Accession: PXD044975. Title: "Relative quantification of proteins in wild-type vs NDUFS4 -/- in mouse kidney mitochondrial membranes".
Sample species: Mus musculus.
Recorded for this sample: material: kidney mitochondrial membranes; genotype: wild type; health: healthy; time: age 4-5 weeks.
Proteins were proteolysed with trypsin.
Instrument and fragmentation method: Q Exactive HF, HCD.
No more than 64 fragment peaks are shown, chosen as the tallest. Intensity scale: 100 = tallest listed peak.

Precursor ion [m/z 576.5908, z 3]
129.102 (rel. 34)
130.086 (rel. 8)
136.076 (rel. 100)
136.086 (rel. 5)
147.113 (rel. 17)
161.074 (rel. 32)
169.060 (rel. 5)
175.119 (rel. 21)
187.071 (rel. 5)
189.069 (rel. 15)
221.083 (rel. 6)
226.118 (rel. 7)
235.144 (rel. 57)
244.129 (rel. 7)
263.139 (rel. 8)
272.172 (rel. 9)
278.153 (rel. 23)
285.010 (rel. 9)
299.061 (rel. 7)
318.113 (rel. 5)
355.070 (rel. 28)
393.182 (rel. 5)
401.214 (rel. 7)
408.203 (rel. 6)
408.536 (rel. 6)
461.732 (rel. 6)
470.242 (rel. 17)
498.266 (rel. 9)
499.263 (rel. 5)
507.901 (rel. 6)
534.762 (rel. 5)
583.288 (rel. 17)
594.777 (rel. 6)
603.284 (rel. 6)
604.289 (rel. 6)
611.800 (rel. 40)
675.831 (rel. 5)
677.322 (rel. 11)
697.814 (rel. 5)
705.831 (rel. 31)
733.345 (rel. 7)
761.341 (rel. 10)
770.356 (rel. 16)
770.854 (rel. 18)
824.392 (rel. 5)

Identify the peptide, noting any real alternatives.
1. GMEGMGPEHSSARPER (confidence 99%)

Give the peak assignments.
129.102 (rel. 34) ?
130.086 (rel. 8) ?
136.076 (rel. 100) ?
136.086 (rel. 5) ?
147.113 (rel. 17) ?
161.074 (rel. 32) a2
169.060 (rel. 5) ?
175.119 (rel. 21) y1
187.071 (rel. 5) ?
189.069 (rel. 15) b2
221.083 (rel. 6) ?
226.118 (rel. 7) ?
235.144 (rel. 57) ?
244.129 (rel. 7) ?
263.139 (rel. 8) ?
272.172 (rel. 9) ?
278.153 (rel. 23) ?
285.010 (rel. 9) ?
299.061 (rel. 7) ?
318.113 (rel. 5) b3
355.070 (rel. 28) ?
393.182 (rel. 5) ?
401.214 (rel. 7) y3
408.203 (rel. 6) ?
408.536 (rel. 6) ?
461.732 (rel. 6) y8-NH3 2+
470.242 (rel. 17) y8 2+
498.266 (rel. 9) ?
499.263 (rel. 5) ?
507.901 (rel. 6) ?
534.762 (rel. 5) y9 2+
583.288 (rel. 17) y10 2+
594.777 (rel. 6) ?
603.284 (rel. 6) y11-NH3 2+
604.289 (rel. 6) ?
611.800 (rel. 40) y11 2+
675.831 (rel. 5) ?
677.322 (rel. 11) y12 2+
697.814 (rel. 5) ?
705.831 (rel. 31) y13 2+
733.345 (rel. 7) ?
761.341 (rel. 10) y14-H2O 2+
770.356 (rel. 16) y14 2+
770.854 (rel. 18) y14 2+ 13C
824.392 (rel. 5) ?

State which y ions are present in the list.
y1, y3, y8, y9, y10, y11, y12, y13 and y14.

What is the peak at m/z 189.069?
m/z 189.069 corresponds to b2, i.e. the first 2 residues (GM), charge 1+.

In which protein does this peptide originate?
2-oxoglutarate dehydrogenase complex component E1 (Ogdh, Q60597), residues 782 to 797; it is shared, with other genes numbering 1.